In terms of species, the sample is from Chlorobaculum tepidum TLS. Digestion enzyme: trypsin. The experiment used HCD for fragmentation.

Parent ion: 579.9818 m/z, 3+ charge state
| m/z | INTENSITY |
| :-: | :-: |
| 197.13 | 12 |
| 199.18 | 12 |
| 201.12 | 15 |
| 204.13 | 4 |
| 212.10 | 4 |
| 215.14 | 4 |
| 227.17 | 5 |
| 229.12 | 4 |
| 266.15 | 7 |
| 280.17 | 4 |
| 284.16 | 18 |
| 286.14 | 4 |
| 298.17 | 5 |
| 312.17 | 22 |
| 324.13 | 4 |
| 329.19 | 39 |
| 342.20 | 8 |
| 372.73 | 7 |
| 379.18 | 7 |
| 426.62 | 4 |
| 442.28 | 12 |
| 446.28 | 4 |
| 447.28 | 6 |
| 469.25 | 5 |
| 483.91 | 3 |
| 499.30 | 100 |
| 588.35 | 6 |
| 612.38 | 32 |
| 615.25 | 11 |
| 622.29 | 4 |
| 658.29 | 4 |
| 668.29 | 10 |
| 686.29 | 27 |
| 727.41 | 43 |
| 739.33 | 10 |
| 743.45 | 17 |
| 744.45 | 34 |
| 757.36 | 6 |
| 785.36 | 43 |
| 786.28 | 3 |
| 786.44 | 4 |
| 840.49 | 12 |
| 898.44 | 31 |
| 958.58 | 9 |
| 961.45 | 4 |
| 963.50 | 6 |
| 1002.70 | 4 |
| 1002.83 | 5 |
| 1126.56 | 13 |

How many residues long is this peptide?
It contains 16 residues.

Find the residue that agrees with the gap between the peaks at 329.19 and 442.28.
The two peaks differ by 113.09; this matches leucine or isoleucine (L/I), residue mass 113.08.

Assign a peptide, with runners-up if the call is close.
YGEHQAVLLDLGLPGR
Estimated probability: 99%

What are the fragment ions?
mz,ion
199.18,internal LL-CO
201.12,internal LD-CO
227.17,internal LL
229.12,internal LD
286.14,internal DLG
312.17,y3-NH3
324.13,internal GEH
329.19,y3
342.20,internal LLD
442.28,y4
499.30,y5
612.38,y6
615.25,b5
686.29,b6
727.41,y7
757.36,a7
785.36,b7
840.49,y8
898.44,b8
1126.56,b10

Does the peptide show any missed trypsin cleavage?
Missed cleavages: none.

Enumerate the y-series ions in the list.
y3, y4, y5, y6, y7 and y8.

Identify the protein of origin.
DNA-binding response regulator (CT0194, Q8KFX6), residues 42 to 57.